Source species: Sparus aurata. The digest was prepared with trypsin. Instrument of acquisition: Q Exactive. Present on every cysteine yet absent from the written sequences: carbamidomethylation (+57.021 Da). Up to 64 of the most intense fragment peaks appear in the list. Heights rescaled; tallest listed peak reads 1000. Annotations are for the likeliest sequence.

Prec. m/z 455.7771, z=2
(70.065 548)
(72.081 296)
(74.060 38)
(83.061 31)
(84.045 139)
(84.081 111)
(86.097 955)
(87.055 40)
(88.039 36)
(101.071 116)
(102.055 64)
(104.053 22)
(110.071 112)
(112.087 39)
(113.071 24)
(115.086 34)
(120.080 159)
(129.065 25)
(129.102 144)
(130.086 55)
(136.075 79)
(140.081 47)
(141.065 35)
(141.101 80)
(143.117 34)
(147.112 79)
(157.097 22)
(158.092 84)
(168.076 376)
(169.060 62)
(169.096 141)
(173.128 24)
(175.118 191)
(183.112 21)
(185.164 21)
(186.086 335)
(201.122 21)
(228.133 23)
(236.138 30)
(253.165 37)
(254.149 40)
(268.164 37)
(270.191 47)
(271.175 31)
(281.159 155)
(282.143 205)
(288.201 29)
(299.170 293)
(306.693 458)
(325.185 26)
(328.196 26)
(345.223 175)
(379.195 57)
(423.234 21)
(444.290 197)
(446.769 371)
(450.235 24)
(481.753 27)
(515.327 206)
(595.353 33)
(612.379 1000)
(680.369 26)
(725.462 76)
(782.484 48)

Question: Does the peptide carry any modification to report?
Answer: Modifications to report: none.

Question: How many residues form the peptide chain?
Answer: Residues: 9.

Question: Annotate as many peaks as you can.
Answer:
70.065: imm P
72.081: imm V
84.045: imm Q-NH3
86.097: imm L/I
101.071: a1
112.087: imm R-NH3
129.102: VG-CO internal
141.101: PA-CO internal
157.097: VG internal
158.092: a2
168.076: b2-H2O
169.060: b2-NH3
169.096: PA internal
175.118: y1
186.086: b2
228.133: AVG internal
268.164: GLP internal
270.191: y2-H2O
271.175: a3
281.159: b3-H2O
282.143: b3-NH3
288.201: y2
299.170: b3
306.693: y6++
325.185: PAVG internal
328.196: y3-NH3
345.223: y3
379.195: b4-NH3
444.290: y4
446.769: p-H2O++
450.235: b5-NH3
515.327: y5
595.353: y6-NH3
612.379: y6
725.462: y7
782.484: y8

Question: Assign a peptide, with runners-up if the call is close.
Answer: QGLPAVGLR (99%)